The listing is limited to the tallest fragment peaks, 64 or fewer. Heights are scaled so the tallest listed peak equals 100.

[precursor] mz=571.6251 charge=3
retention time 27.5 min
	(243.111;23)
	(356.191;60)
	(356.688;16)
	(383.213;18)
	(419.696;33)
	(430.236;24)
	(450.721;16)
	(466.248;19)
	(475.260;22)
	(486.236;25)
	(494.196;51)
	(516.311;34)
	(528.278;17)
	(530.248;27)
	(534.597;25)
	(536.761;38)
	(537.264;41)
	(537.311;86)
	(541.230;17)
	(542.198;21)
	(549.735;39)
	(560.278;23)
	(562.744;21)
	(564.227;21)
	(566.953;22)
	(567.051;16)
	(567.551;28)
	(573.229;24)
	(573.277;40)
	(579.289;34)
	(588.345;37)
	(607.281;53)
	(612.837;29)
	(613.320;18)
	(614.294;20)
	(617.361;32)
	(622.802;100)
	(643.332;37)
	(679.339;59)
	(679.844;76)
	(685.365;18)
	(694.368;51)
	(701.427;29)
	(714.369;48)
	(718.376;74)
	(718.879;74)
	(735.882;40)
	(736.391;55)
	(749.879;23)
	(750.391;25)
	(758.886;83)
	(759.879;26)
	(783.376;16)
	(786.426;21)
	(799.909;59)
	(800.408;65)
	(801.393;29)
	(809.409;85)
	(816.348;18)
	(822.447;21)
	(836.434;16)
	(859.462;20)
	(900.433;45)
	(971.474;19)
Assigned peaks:
mz,ion
383.21,y3
530.25,y4
643.33,y5
714.37,y6
900.43,y8
450.72,y8++
971.47,y9
486.24,y9++
536.76,y10++
622.80,y12++
679.34,y13++
735.88,y14++
799.91,y15++
243.11,b2
356.19,b3
466.25,y4-CH4SO
836.43,y8-CH4SO
614.29,y12-NH3++
537.26,y10++ iso1
679.84,y13++ iso1
800.41,y15++ iso1
Match: NQLLTATAGEAIM[+15.9949]AHR - 99%
Modified residues: oxidation on M13; Formula: C71H121N23O24S; Mass error: -8.2 ppm; Matched intensity: 37%; Measured neutral mass: 1711.853 Da; Order not fixed by the main ion series: T5-A6, G9-E10, A14-R16

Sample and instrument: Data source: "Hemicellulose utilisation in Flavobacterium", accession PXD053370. The sample was obtained from Flavobacterium sp. F52. Conditions of this sample: material: whole cells; medium: minimal A medium with glucose. The protease used was trypsin. The experiment used Orbitrap Fusion as its mass spectrometer.